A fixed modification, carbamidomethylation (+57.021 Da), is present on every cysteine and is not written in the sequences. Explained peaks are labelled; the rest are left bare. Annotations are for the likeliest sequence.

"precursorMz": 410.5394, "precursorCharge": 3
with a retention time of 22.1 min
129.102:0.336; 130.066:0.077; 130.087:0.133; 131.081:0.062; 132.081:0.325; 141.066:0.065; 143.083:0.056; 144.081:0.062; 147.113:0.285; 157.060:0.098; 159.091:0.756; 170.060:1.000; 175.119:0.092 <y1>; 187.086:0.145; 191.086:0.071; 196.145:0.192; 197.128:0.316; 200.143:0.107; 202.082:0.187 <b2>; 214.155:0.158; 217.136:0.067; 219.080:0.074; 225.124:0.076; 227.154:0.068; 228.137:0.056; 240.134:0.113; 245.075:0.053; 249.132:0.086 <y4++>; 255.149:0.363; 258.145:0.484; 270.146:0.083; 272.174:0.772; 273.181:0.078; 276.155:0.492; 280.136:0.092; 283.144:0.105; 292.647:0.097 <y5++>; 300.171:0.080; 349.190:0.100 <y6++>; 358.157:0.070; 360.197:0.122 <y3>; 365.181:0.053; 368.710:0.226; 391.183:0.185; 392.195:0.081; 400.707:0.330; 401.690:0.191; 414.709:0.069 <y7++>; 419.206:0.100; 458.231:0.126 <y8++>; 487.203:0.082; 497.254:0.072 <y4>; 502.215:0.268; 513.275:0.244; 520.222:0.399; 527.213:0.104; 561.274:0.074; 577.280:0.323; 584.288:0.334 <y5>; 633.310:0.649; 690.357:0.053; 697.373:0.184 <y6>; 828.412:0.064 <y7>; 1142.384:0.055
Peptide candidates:
* SNLSMISHGQR - highly likely
Theoretical neutral mass: 1228.5983 Da | Intensity explained: 12% | Bond coverage: 8 of 10 | Measured neutral mass: 1228.596 Da | Order not fixed by the main ion series: S1-N2, G9-Q10

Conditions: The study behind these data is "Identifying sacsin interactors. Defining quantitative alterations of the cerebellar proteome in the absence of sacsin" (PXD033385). Species in the dataset: Homo sapiens and Mus musculus. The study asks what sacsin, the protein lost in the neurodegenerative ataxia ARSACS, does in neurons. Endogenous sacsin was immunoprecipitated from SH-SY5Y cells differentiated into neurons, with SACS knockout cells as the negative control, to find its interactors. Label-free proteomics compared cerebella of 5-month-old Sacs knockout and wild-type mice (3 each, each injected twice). Conditions of this sample: strain: C57BL/6; material: cerebellum; genotype: Sacs knockout; extract: whole tissue lysate (8 M urea); method: Orbitrap Exploris 480. Proteins were subjected to digestion with trypsin. Fragmentation type: HCD.